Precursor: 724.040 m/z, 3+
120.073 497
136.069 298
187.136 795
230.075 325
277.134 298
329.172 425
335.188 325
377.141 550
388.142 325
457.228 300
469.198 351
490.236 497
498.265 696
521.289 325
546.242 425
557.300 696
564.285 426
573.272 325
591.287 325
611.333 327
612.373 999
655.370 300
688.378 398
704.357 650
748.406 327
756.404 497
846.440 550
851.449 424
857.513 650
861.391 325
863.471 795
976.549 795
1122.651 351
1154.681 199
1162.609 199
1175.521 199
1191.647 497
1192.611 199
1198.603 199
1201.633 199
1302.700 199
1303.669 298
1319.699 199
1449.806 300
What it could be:
* TINDFLFQSQIDNINLFK (highly likely, 90%)
Elemental formula: C100H152N24O30
Monoisotopic mass: 2169.1106 Da
Intensity explained: 29%
Residues the ladder does not order: T1-F5, S9-Q10, D12-K18
Peak assignments:
internal INDF	490.236
b(5)-H2O	573.272
b(5)	591.287
b(6)	704.357
y(7)-NH3	846.440
b(7)	851.449
y(7)	863.471
y(8)	976.549
y(10)	1191.647
y(11)-NH3	1302.700
y(11)	1319.699

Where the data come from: Species: Homo sapiens. Sample details: strain: induced pluripotent stem cell line 606A1, passage 46; material: cell lysate. Cleavage enzyme: trypsin. MS used: TripleTOF 5600.